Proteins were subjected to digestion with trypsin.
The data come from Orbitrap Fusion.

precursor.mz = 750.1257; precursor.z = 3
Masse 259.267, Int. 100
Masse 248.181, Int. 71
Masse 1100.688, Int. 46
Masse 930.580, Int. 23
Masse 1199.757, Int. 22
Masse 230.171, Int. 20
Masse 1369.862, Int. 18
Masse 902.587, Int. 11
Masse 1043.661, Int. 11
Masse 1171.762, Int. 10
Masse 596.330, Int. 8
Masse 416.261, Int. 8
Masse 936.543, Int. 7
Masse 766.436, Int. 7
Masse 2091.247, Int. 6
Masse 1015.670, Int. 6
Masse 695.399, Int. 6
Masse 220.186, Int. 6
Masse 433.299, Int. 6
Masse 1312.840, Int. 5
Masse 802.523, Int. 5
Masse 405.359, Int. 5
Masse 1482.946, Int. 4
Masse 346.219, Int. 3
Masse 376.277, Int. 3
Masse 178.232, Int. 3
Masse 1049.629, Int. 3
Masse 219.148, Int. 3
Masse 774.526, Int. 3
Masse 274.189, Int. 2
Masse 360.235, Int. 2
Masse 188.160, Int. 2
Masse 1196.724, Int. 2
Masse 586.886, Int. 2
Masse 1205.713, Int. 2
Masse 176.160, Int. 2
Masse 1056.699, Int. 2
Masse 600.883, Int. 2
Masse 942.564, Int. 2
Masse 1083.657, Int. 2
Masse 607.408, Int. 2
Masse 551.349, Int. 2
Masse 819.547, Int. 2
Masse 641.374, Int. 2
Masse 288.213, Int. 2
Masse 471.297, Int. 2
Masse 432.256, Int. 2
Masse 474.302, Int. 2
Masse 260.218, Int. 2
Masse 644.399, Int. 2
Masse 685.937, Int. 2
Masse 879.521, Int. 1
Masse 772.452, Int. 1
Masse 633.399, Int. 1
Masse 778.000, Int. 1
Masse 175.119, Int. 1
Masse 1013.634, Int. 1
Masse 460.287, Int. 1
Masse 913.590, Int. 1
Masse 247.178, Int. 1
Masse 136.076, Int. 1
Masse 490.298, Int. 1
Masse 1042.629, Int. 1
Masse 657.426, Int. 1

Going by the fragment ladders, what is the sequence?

The precursor's neutral mass is 2247.355 Da, given m/z 750.1257 and charge 3+.

y series, C-terminal end first, starting from the mass of water plus a proton (19.018):
y1 376.277: +357.259 = K(+229.16)
y2 433.299: +57.022 = G
y3 596.330: +163.031 = M(+31.99)
y4 695.399: +99.069 = V
y5 766.436: +71.037 = A
y6 879.521: +113.085 = L/I
y7 936.543: +57.022 = G
y8 1049.629: +113.086 = L/I
y? 1205.713: +156.084 = a gap that could be R, or G + V
Gap between the last y ion and the whole peptide (MH+): 1042.65 = residues not identified by this step

b-ion series, N-terminus onward, starting at 1.007 (a proton):
b? 802.523: +801.516 = residues not identified by this step
b? 930.580: +128.057 = Q
b? 1043.661: +113.081 = L/I
b? 1100.688: +57.027 = G
b? 1199.757: +99.069 = V
b? 1312.840: +113.083 = L/I
b? 1369.862: +57.022 = G
b? 1482.946: +113.084 = L/I

Sequence with mass gaps: (801.516 Da)QLGVLGLAVM(diox)GK(tmt). Mass does not tell L from I, so L stands for either.

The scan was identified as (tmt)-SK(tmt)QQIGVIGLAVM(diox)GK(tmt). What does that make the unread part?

The gap of 801.516 is (tmt)-SK(tmt)Q, calculated 801.511.
The whole peptide comes to 2247.359 Da, against 2247.355 measured.

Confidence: 0.90
Matched peaks: intact tag = 230.171; y1 = 376.277; y2 = 433.299; y3 = 596.330; y4 = 695.399; y5 = 766.436; a3 = 774.526; b3 = 802.523; y6 = 879.521; a4 = 902.587; b4 = 930.580; y7 = 936.543; a5 = 1015.670; b5 = 1043.661; y8 = 1049.629; b6-17 = 1083.657; b6 = 1100.688; a7 = 1171.762; b7 = 1199.757; y10 = 1205.713; b8 = 1312.840; b9 = 1369.862; b10 = 1482.946